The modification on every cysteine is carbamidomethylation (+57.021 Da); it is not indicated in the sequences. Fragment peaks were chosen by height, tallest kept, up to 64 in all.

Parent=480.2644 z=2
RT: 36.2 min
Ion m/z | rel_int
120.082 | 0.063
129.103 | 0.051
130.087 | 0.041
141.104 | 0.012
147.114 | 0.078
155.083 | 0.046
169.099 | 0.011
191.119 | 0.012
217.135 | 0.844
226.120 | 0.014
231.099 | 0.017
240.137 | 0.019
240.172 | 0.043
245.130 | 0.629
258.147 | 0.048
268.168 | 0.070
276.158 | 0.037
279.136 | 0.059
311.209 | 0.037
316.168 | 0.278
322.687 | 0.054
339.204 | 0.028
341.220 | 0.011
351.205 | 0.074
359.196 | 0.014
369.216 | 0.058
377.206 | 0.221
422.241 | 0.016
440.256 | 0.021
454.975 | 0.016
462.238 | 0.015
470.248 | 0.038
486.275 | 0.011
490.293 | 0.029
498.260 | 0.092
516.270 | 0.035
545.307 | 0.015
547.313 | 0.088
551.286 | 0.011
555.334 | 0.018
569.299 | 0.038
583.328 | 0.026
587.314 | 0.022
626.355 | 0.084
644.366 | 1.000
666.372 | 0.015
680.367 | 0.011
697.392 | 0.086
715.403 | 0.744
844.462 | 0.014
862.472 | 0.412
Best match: PFAPGITEK
Confidence in the match: confident
Modified residues: none | Molecular formula: C45H70N10O13 | Intensity explained: 92% | Cleavages seen: 8 of 8 | Protein match: Perilipin-3 (PLIN3, O60664) | Protein positions: 420-428 | Species: Homo sapiens | Neutral mass: 958.514 Da
Ion assignments:
147.114 y1
276.158 y2
377.206 y3
490.293 y4
547.313 y5
644.366 y6
322.687 y6^2
715.403 y7
862.472 y8
245.130 b2
316.168 b3
470.248 b5
583.328 b6
129.103 y1-H2O
130.087 y1-NH3
258.147 y2-H2O
359.196 y3-H2O
626.355 y6-H2O
697.392 y7-H2O
844.462 y8-H2O
666.372 b7-H2O
217.135 a2
555.334 a6
141.104 internal AP-CO
155.083 internal PG
169.099 internal AP
226.120 internal APG
231.099 internal TE
268.168 internal PGI
339.204 internal APGI
369.216 internal PGIT
498.260 internal PGITE
120.082 immonium F

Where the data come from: The material is from Homo sapiens. Ions fragmented via HCD.